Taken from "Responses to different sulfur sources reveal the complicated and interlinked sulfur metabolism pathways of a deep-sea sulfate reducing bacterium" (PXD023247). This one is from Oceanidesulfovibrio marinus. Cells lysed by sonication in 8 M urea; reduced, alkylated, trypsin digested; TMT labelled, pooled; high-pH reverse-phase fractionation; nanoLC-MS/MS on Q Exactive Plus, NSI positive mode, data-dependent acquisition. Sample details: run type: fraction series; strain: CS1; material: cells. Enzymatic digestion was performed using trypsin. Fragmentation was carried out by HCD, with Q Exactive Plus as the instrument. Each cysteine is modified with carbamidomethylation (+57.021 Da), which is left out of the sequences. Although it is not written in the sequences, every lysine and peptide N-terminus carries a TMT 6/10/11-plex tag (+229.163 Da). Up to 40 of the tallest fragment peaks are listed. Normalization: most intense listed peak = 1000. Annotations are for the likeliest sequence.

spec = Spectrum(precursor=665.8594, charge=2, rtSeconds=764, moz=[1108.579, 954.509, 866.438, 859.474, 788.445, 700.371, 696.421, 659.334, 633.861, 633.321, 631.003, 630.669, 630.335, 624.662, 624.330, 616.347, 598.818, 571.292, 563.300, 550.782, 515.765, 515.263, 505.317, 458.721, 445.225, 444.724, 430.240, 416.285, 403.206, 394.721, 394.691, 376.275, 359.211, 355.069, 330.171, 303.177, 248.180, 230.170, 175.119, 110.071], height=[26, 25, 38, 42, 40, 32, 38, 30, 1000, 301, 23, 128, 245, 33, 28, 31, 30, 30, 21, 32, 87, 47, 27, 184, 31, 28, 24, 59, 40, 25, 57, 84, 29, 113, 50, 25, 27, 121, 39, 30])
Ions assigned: 175.119 y1 +R; 571.292 y6; 954.509 y10; 696.421 b5-64; 633.861 precursor-64^2; 230.170 cleaved tag
Candidate peptides:
- M[Oxidation]LQAAPQGGGR, 90%
Calculated mass: 1329.7026 Da | Error: +1.2 ppm | Matched intensity: 38% | Bonds covered: 3 of 10 | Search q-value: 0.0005 | Species: Oceanidesulfovibrio marinus | Order not shown by the fragments: L2-A5, P6-G10